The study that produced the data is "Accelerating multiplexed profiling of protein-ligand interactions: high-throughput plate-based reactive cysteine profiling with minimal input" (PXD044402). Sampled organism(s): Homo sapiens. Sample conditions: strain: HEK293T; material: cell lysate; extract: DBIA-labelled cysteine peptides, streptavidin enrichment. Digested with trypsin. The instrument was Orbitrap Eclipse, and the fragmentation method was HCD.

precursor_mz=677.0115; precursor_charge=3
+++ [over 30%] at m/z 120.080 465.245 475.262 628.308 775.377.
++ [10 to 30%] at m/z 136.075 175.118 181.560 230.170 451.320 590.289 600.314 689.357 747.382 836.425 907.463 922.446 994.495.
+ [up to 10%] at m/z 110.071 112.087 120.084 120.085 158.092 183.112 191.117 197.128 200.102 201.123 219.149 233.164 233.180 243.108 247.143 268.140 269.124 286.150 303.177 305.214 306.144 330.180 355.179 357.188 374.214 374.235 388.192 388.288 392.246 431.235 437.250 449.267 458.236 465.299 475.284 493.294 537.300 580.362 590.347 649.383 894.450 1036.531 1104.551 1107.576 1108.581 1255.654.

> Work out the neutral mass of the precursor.
That works out to 2028.013 Da: (m/z − 1.00728) × 3.

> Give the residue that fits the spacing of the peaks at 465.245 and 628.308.
Difference 163.063, in line with tyrosine (Y) (residue mass 163.063).

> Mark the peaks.
175.118 y1 +R; 303.177 y2 +Q; 374.214 y3 +A; 475.262 y4 +T; 590.289 y5 +D; 689.357 y6 +V; 836.425 y7 +F; 907.463 y8 +A; 994.495 y9 +S; 1107.576 y10 +L; 465.245 b1 +[+304.2071]-C[+57.0215]; 628.308 b2 +Y; 775.377 b3 +F; 922.446 b4 +F; 158.092 y1-NH3; 286.150 y2-NH3; 357.188 y3-NH3; 458.236 y4-NH3; 1104.551 b6-H2O; 437.250 a1; 600.314 a2; 747.382 a3; 894.450 a4; 183.112 internal LS-H2O; 200.102 internal AQ; 201.123 internal LS; 219.149 internal FV-CO; 247.143 internal FV; 306.144 internal SAF; 112.087 Imm-R-NH3; 120.080 Imm-F; 136.075 Imm-Y; 305.214 tag ion

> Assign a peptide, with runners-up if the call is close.
[+304.2071]-C[+57.0215]YFFLSAFVDTAQR (99%)

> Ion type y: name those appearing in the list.
y1, y2, y3, y4, y5, y6, y7, y8, y9 and y10.

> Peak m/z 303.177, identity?
The peak at m/z 303.177 belongs to y2, i.e. the last 2 residues (QR), charge 1+.

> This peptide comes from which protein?
Bleomycin hydrolase (BLMH, Q13867), residues 111 to 124.